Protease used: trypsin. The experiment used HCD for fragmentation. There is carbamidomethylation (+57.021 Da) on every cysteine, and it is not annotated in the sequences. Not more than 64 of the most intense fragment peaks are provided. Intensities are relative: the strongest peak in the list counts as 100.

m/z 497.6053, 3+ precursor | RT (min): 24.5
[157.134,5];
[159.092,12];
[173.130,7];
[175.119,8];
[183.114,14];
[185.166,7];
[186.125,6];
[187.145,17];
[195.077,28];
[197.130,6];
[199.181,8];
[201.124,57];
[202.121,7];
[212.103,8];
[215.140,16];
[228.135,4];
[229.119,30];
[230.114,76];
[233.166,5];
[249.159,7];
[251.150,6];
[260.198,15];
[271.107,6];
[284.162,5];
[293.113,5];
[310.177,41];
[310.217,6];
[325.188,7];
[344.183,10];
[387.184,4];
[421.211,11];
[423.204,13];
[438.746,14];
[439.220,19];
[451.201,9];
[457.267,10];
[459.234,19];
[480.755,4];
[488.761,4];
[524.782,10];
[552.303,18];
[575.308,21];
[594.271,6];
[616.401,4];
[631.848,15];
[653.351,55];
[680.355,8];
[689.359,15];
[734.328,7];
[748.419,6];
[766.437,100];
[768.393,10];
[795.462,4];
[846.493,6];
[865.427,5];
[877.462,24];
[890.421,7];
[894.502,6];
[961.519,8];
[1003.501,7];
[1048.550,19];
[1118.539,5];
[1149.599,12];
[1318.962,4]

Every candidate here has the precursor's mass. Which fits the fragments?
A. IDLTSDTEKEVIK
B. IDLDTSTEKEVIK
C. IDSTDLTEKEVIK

The answer is A, IDLTSDTEKEVIK.

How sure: 99%
What each peak is:
260.198 y2 +IK
616.401 y5 +KEV
846.493 y7 +TE
961.519 y8 +D
1048.550 y9 +S
524.782 y9²⁺
1149.599 y10 +T
575.308 y10²⁺
631.848 y11²⁺ +L
689.359 y12²⁺ +D
229.119 b2 +ID
1003.501 b9
680.355 y12-H2O²⁺
201.124 a2
Probable co-eluting peptide: TQITIEYK (2+), giving b2 230.114, y2 310.177, y3 439.220, y4 552.303, y5 653.351, y6 766.437